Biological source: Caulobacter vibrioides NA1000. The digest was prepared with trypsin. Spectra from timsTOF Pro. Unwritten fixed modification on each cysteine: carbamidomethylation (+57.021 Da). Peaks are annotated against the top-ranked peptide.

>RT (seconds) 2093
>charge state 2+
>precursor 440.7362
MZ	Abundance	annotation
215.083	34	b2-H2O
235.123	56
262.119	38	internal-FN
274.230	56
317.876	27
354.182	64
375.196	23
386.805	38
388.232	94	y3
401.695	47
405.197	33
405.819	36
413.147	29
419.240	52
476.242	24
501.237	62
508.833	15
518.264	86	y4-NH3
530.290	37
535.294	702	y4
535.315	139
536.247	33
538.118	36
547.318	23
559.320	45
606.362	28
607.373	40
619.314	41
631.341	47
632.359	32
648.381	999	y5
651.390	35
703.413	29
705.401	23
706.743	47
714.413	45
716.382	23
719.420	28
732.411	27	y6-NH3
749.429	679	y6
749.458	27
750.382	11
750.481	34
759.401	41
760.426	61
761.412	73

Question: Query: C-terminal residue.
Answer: R, arginine.

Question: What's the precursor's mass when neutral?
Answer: Evaluating 2 × (m/z − 1.00728) gives 879.458 Da.

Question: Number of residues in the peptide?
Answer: A total of 7 residues.

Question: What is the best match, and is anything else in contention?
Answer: MTIFNVR [very strong, 98%]

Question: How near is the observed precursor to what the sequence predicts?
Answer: Using the theoretical m/z of 440.7391, one obtains an error of -6.6 ppm.

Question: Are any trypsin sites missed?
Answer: No missed cleavages.